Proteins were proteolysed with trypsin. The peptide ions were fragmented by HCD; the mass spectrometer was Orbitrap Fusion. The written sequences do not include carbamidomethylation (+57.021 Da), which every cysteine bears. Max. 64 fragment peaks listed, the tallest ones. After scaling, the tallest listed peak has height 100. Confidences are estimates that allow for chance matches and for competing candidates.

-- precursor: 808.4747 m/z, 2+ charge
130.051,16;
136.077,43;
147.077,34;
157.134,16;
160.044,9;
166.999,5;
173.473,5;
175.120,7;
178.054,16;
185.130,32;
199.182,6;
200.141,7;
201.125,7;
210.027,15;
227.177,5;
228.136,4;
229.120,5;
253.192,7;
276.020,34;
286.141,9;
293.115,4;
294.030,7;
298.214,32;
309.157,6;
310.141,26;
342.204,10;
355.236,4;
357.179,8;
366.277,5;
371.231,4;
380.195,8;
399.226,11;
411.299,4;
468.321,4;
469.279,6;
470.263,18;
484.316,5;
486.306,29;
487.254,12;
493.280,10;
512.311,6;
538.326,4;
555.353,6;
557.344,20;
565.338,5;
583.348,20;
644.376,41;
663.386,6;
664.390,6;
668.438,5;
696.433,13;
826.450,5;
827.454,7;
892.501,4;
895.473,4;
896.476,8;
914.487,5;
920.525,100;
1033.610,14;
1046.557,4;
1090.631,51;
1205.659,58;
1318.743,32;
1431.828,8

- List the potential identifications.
  AIILDGILYSAPTIR - 99%

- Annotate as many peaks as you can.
  175.120 = y1 +R, 486.306 = y4 +PTI, 557.344 = y5 +A, 644.376 = y6 +S, 920.525 = y8 +LY, 1033.610 = y9 +I, 1090.631 = y10 +G, 1205.659 = y11 +D, 1318.743 = y12 +L, 1431.828 = y13 +I, 185.130 = b2 +AI, 298.214 = b3 +I, 411.299 = b4 +L, 583.348 = b6 +DG, 696.433 = b7 +I, 469.279 = y4-NH3, 565.338 = b6-H2O, 157.134 = a2, 555.353 = a6, 668.438 = a7, 199.182 = internal II-CO, 201.125 = internal LD-CO, 227.177 = internal II, 229.120 = internal LD, 286.141 = internal LDG, 342.204 = internal ILD, 357.179 = internal SAPT, 399.226 = internal ILDG, 136.077 = Y immonium